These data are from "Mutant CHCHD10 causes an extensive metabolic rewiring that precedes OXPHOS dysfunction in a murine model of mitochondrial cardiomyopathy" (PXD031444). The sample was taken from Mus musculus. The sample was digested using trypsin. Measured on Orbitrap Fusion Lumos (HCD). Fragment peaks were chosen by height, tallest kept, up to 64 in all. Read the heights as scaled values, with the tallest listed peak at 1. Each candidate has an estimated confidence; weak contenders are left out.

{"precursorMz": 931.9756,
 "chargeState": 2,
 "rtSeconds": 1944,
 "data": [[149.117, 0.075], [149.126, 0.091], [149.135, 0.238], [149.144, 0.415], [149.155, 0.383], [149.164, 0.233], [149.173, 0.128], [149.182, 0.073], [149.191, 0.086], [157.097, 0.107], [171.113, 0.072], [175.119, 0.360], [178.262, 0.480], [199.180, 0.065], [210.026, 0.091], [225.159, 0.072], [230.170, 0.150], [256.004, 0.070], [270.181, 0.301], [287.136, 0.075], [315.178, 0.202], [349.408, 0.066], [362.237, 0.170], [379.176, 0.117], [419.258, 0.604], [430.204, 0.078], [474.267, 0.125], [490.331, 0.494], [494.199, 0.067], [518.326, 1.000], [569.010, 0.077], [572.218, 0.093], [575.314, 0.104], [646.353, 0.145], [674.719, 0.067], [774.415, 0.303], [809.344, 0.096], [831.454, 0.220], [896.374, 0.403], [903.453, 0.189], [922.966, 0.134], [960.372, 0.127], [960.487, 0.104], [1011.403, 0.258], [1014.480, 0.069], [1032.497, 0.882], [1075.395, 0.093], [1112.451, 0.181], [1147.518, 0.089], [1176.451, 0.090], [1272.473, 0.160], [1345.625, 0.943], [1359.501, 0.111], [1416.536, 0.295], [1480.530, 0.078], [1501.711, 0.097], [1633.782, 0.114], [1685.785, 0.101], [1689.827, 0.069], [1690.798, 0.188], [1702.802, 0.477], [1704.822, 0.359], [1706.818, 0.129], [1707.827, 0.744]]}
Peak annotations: {"175.119": "y1 +R", "474.267": "y4 +GLE", "575.314": "y5 +T", "646.353": "y6 +A", "774.415": "y7 +Q", "903.453": "y8 +E", "1032.497": "y9 +E", "1147.518": "y10 +D", "1345.625": "y12 +PT", "1501.711": "y14 +GV", "362.237": "b1 +[TMTpro]-G", "419.258": "b2 +G", "518.326": "b3 +V", "831.454": "b6 +PTD", "287.136": "y2-NH3", "1014.480": "y9-H2O", "490.331": "a3", "922.966": "precursor-H2O(2+)", "157.097": "int(GV)", "171.113": "int(GL)", "572.218": "int(PTDEE)"}
Assignment: [TMTpro]-GGVPTDEEQATGLER
P(correct): 0.99
PTMs: a TMTpro tag on the N-terminus
Calculated monoisotopic mass: 1861.9342 Da
Error: +1.3 ppm
Explained intensity: 45%
Cleavages seen: 11 of 14
Cleavage: one end was not made by the enzyme
Residues the ladder does not order: P4-T5, G12-E14